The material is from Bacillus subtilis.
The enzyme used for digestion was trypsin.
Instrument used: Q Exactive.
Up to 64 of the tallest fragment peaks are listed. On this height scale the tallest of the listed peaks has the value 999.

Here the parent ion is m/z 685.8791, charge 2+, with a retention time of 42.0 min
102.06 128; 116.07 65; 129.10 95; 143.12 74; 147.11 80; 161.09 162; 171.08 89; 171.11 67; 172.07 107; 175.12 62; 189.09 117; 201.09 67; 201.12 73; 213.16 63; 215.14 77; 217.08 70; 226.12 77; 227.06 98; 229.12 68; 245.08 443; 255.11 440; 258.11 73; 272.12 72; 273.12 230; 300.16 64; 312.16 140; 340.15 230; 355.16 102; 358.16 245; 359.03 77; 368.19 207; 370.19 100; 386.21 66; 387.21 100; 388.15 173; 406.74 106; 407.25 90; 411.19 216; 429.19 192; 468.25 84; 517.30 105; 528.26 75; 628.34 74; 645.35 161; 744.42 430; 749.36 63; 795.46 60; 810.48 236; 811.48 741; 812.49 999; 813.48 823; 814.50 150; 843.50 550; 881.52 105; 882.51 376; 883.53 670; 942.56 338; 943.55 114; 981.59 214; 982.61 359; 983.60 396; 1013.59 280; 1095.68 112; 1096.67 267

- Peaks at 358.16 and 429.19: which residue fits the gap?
  The separation is 71.03, consistent with alanine (A) at residue mass 71.04.

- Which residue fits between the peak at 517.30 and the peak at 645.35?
  Measured gap 128.05 versus residue mass 128.06: a match to glutamine (Q).

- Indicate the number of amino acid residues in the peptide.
  Length: 12 residues.

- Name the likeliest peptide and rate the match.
  EDIAVVVQEQLK
Estimated confidence: 0.99

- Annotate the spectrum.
  y7 843.50, b2 245.08, y6 744.42, y8 942.56, y9 1013.59, b3 358.16, b3-H2O 340.15, b4-H2O 411.19, b4 429.19, y5 645.35, a1 102.06, y4 517.30, b2-H2O 227.06, y1-H2O 129.10, y1 147.11, b5 528.26, y5-NH3 628.34, a2 217.08

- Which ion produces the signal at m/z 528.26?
  At m/z 528.26: b5, corresponding to the first 5 residues (EDIAV), charge 1+.

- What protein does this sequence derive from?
  Oligopeptide-binding protein AppA (appA, P42061), residues 397 to 408.

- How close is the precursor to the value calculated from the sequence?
  A theoretical m/z of 685.8799 puts the error at -1.2 ppm.